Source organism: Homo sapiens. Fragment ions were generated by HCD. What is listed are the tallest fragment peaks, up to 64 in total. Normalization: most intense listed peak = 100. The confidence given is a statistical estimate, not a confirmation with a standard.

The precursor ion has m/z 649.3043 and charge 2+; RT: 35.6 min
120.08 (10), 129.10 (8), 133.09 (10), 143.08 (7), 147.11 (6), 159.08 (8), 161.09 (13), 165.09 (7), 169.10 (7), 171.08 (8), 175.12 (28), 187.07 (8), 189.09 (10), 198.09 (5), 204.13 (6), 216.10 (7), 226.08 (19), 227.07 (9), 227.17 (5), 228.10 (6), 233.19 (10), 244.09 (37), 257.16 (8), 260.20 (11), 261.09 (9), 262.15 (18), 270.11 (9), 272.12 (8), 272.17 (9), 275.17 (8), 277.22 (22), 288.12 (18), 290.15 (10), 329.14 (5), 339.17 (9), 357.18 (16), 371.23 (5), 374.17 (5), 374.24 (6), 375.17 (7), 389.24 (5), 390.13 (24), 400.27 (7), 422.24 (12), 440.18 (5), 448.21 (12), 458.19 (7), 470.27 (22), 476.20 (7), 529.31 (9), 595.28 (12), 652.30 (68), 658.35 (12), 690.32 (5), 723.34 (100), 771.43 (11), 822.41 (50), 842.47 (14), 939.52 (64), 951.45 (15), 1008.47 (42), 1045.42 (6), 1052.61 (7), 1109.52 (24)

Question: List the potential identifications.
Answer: TSTGEVAGFGESR
Match confidence: high
Close rivals: nothing close

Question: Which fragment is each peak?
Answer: 120.08 imm F; 159.08 internal TG; 161.09 a2; 171.08 b2-18; 175.12 y1; 187.07 internal GE; 189.09 b2; 262.15 y2; 270.11 internal TGE-18; 272.12 b3-18; 288.12 internal TGE; 329.14 b4-18; 357.18 internal GEVA; 374.17 y3-17; 448.21 y4; 458.19 b5-18; 476.20 b5; 595.28 y5; 652.30 y6; 723.34 y7; 822.41 y8; 951.45 y9; 1008.47 y10; 1109.52 y11